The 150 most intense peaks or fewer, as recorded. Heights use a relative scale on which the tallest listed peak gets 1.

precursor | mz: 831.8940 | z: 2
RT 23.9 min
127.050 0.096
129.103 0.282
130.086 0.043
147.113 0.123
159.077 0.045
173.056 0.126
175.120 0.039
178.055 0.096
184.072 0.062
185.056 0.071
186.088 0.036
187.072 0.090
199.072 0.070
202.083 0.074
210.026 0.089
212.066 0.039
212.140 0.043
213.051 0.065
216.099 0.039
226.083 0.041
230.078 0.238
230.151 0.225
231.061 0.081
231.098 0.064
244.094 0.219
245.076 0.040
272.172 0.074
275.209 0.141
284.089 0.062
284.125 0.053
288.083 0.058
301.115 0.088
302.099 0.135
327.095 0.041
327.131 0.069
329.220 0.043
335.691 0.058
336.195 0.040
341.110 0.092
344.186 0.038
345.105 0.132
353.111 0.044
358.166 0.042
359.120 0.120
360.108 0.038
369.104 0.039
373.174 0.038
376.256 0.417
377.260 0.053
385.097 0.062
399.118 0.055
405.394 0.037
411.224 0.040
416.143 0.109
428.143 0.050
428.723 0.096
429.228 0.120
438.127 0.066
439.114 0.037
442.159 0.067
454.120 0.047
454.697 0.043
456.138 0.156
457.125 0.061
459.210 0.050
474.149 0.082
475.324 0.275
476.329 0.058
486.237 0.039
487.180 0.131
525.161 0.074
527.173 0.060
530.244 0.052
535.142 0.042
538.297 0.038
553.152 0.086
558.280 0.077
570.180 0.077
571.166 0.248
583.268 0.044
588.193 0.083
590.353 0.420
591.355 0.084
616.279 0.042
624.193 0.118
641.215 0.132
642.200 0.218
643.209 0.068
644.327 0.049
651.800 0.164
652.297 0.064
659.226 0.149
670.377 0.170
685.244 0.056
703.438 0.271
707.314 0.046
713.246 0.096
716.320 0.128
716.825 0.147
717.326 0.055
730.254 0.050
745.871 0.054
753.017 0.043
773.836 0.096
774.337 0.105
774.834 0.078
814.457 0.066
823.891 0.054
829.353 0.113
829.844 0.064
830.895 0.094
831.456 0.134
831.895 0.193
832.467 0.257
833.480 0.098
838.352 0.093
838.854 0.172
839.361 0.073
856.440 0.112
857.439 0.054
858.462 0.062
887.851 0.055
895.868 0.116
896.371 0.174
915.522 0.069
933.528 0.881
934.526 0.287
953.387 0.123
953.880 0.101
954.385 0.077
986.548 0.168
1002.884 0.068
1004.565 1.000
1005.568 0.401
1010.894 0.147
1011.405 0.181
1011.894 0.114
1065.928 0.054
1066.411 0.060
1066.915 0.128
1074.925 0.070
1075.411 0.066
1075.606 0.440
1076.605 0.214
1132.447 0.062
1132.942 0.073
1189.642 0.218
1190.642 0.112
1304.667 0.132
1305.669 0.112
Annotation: 1004.565 -> y9+, 933.528 -> y8+, 1075.606 -> y10+, 590.353 -> y5+, 376.256 -> y3+, 1005.568 -> y9+ 13C, 934.526 -> y8+ 13C, 129.103 -> y1-H2O+, 475.324 -> y4+, 703.438 -> y6+, 571.166 -> b6-NH3+, 230.078 -> DN internal, 230.151 -> TK internal, 244.094 -> b3+, 1189.642 -> y11+, 642.200 -> b7-NH3+, 1076.605 -> y10+ 13C, 831.895 -> precursor++, 986.548 -> y9-H2O+, 456.138 -> b5-H2O+, 659.226 -> b7+, 275.209 -> y2+, 302.099 -> DAD internal, 345.105 -> DDN internal, 641.215 -> b7-H2O+, 1304.667 -> y12+, 173.056 -> b2+, 147.113 -> y1+, 359.120 -> b4+, 1190.642 -> y11+ 13C, 1305.669 -> y12+ 13C, 416.143 -> ADDN internal, 713.246 -> b8-NH3+, 341.110 -> b4-H2O+, 187.072 -> DA internal, 301.115 -> DNA internal, 591.355 -> y5+ 13C, 588.193 -> b6+, 474.149 -> b5+, 231.061 -> DD internal, 570.180 -> b6-H2O+, 202.083 -> DN-CO internal, 915.522 -> y8-H2O+, 643.209 -> b7-NH3+ 13C, 231.098 -> TE internal, 476.329 -> y4+ 13C, 745.871 -> y14++, 377.260 -> y3+ 13C, 459.210 -> TEID internal, 644.327 -> y12-NH3++, 159.077 -> DA-CO internal, 130.086 -> y1-NH3+, 329.220 -> VTK internal, 212.140 -> TK-H2O internal, 226.083 -> b3-H2O+, 216.099 -> a3+, 373.174 -> AATE internal, 344.186 -> TEI internal, 186.088 -> NA internal
Peptide call: GDADDNAATEIDVTKK
Match probability: 99%
Runners-up: -
Elemental formula: C67H111N19O30
Calculated monoisotopic mass: 1661.7744 Da
Share of listed intensity explained: 58%
Order not fixed by the main ion series: G1-D2, T9-E10

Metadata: Sample from Fusarium graminearum. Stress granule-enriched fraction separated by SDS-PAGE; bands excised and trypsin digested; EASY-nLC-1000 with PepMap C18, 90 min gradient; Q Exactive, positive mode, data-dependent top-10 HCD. Sample conditions: extract: stress granule-enriched fraction. Proteins were cut into peptides with trypsin. Analysis was carried out on Q Exactive.